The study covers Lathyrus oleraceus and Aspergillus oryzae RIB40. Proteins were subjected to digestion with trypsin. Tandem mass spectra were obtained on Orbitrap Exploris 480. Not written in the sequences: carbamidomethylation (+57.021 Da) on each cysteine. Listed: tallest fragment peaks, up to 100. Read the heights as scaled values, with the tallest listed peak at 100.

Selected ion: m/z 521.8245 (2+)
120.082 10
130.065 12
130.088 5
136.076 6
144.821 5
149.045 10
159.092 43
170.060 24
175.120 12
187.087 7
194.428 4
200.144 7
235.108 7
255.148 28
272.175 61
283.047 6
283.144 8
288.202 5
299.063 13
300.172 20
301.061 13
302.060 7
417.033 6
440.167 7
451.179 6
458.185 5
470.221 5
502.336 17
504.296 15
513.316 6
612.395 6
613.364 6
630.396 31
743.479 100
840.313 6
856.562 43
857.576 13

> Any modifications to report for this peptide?
None.

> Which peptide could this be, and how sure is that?
1. WLLQTLLR (99%)

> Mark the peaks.
y1 = 175.120, y2 = 288.202, y4 = 502.336, y5 = 630.396, y6 = 743.479, y7 = 856.562, b2 = 300.172, y5-NH3 = 613.364, a2 = 272.175, parent-NH3^2+ = 513.316, imm W = 159.092

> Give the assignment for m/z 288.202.
Identity of m/z 288.202: y2 - the last 2 residues (LR), charge 1+.

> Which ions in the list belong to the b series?
b2.

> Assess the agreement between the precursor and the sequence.
Calculated m/z: 521.8240; error: +0.9 ppm.

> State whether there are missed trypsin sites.
Missed sites: 0.